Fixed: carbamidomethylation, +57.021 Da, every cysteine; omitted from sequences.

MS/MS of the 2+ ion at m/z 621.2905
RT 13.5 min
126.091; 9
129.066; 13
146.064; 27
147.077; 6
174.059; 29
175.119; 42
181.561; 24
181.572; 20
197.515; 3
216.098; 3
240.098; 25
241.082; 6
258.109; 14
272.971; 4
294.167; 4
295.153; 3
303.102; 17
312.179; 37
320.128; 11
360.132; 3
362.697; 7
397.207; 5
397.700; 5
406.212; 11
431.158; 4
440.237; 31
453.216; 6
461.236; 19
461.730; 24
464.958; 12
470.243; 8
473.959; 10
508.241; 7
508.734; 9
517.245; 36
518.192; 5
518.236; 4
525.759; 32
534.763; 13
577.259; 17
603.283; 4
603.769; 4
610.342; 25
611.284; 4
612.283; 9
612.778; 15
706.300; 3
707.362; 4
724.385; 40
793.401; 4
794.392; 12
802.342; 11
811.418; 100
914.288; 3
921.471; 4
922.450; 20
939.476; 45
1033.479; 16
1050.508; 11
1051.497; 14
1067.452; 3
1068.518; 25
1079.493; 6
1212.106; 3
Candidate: [Acetyl]-MEQSNK[Acetyl]QHR
Confidence: 99%
Molecular formula: C49H80N18O18S
Error: +3.7 ppm
Share of listed intensity explained: 75%
Protein: Ribosome biogenesis protein BMS1 (BMS1, Q08965)
Residues: 1-9
Protein's organism: Saccharomyces cerevisiae
Observed mass: 1240.566 Da
Fragment matches:
m/z 811.418: y6
m/z 939.476: y7
m/z 175.119: y1
m/z 724.385: y5
m/z 312.179: y2
m/z 525.759: y8-H2O++
m/z 440.237: y3
m/z 174.059: b1
m/z 146.064: a1
m/z 240.098: internal EQ-H2O
m/z 1068.518: y8
m/z 610.342: y4
m/z 461.730: y7-NH3++
m/z 922.450: y7-NH3
m/z 461.236: y7-H2O++
m/z 303.102: b2
m/z 612.778: precursor-NH3++
m/z 1051.497: y8-NH3
m/z 258.109: internal EQ
m/z 534.763: y8++
m/z 794.392: y6-NH3
m/z 406.212: y6++
m/z 1050.508: y8-H2O
m/z 802.342: b6
m/z 126.091: imm. K(ac)-NH3
m/z 612.283: precursor-H2O++
m/z 470.243: y7++
m/z 362.697: y5++
m/z 397.207: y6-H2O++
m/z 518.192: b4
m/z 397.700: y6-NH3++
m/z 707.362: y5-NH3
m/z 431.158: b3
m/z 294.167: y2-H2O
m/z 921.471: y7-H2O
m/z 793.401: y6-H2O
m/z 1067.452: b8
m/z 295.153: y2-NH3
m/z 216.098: internal QS

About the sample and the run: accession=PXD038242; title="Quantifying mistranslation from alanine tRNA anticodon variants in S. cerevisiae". Organism of origin: Saccharomyces cerevisiae. Sample details: material: cells; medium: medium lacking leucine and uracil. The peptides come from proteins digested with trypsin. Mass spectrometer Orbitrap Eclipse, fragmentation HCD.